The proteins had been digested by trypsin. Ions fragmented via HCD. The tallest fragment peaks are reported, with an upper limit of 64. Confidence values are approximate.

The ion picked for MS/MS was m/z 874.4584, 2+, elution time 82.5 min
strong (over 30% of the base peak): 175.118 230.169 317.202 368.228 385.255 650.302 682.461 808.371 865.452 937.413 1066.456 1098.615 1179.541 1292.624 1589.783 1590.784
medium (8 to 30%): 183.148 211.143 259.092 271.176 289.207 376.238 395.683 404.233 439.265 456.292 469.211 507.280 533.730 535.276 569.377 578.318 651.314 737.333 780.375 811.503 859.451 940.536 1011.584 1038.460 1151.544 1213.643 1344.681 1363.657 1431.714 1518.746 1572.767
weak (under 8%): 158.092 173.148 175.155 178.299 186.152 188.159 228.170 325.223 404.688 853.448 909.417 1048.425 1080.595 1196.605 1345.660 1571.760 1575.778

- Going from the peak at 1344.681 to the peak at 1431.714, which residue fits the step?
  Observed 87.033, residue mass 87.032, matched to serine (S).

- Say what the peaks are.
  y1 +R (175.118) | y3 +PL (385.255) | y4 +A (456.292) | y5 +L (569.377) | y6 +L (682.461) | y7 +E (811.503) | y9 +AE (1011.584) | y10 +S (1098.615) | y11 +D (1213.643) | y12 +M (1344.681) | y13 +S (1431.714) | b1 +(tmt)-S (317.202) | b2 +S (404.233) | b3 +M (535.276) | b4 +D (650.302) | b5 +S (737.333) | b6 +A (808.371) | b7 +E (937.413) | b8 +E (1066.456) | b9 +L (1179.541) | b10 +L (1292.624) | b11 +A (1363.657) | y1-NH3 (158.092) | y2-NH3 (271.176) | y3-NH3 (368.228) | y4-NH3 (439.265) | y10-H2O (1080.595) | y11-NH3 (1196.605) | b11-H2O (1345.660) | a1 (289.207) | a2 (376.238) | a3 (507.280) | a6 (780.375) | a7 (909.417) | a8 (1038.460) | a9 (1151.544) | parent-H2O 2+ (865.452) | internal-PL-CO (183.148) | internal-PL (211.143) | internal-EE (259.092) | tag ion (230.169)

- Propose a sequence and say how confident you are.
  (tmt)-SSMDSAEELLAPLR (0.99)

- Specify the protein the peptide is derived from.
  Glycine--tRNA ligase (Gars1, Q9CZD3, Mus musculus), residues 45 to 58; the same sequence is also encoded elsewhere (other genes: 1).

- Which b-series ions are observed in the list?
  b1, b2, b3, b4, b5, b6, b7, b8, b9, b10 and b11.

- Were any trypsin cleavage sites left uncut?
  No site was missed.